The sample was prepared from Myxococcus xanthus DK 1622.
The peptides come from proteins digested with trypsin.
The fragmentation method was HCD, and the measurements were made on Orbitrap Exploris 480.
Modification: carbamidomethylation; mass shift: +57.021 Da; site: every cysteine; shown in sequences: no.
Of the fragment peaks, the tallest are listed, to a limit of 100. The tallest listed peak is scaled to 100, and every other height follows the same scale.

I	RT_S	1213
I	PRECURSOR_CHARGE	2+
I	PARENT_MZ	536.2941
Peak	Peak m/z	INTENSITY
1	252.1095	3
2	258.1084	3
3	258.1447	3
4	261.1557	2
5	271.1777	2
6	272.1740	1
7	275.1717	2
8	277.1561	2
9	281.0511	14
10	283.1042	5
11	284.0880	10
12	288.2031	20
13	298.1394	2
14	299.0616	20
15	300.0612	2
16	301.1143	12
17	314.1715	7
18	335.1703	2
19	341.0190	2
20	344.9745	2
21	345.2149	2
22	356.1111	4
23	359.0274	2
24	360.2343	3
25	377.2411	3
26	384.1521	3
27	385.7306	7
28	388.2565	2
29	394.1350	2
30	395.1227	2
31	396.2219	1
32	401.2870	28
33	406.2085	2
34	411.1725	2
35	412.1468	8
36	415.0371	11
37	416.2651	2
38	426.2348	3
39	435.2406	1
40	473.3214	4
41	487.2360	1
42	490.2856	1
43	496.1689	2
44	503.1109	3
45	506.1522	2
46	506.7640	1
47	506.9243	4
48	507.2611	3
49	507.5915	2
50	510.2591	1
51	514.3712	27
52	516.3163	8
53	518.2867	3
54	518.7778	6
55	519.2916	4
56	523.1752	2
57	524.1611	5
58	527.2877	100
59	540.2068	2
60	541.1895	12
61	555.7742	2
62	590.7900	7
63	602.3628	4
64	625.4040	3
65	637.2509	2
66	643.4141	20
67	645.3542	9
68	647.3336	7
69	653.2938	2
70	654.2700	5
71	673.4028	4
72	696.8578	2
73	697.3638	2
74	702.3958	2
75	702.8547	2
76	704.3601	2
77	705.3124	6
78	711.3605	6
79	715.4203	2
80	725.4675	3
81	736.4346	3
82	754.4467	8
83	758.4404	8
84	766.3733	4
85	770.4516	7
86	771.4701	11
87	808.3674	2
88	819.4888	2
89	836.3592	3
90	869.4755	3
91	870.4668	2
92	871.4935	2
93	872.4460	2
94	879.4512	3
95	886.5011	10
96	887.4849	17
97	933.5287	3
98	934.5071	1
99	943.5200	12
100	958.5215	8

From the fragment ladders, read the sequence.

Taking the precursor at m/z 536.2941 with its charge of 2+, we get a neutral mass of 1070.574 Da.

y ladder as read from the C-terminus, with water plus a proton (19.018) as the base:
y2 288.2031: +269.1853 = a gap consistent with L/I + R
y3 401.2870: +113.0839 = L/I
y4 514.3712: +113.0842 = L/I
y5 643.4141: +129.0429 = E
y6 771.4701: +128.0560 = Q
y7 886.5011: +115.0310 = D
y8 943.5200: +57.0189 = G
Subtract the last y ion from the whole peptide (MH+): 128.06 = Q

Sequence with mass gaps: QGDQELL[269.1853]. Leu and Ile weigh the same, so both are written L.

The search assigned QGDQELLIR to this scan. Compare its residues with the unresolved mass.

269.1853: IR, 269.185 by calculation
The whole peptide comes to 1070.572 Da, against 1070.574 measured.

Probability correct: 99%
Matched peaks:
  258.11 internal-QE
  271.18 y2-NH3
  283.10 b3-H2O
  284.09 b3-NH3
  288.20 y2
  301.11 b3
  401.29 y3
  412.15 b4-NH3
  435.24 y7-NH3++
  514.37 y4
  527.29 precursor-H2O++
  540.21 b5-H2O
  541.19 b5-NH3
  625.40 y5-H2O
  643.41 y5
  653.29 b6-H2O
  654.27 b6-NH3
  754.45 y6-NH3
  766.37 b7-H2O
  771.47 y6
  869.48 y7-NH3
  879.45 b8-H2O
  886.50 y7
  943.52 y8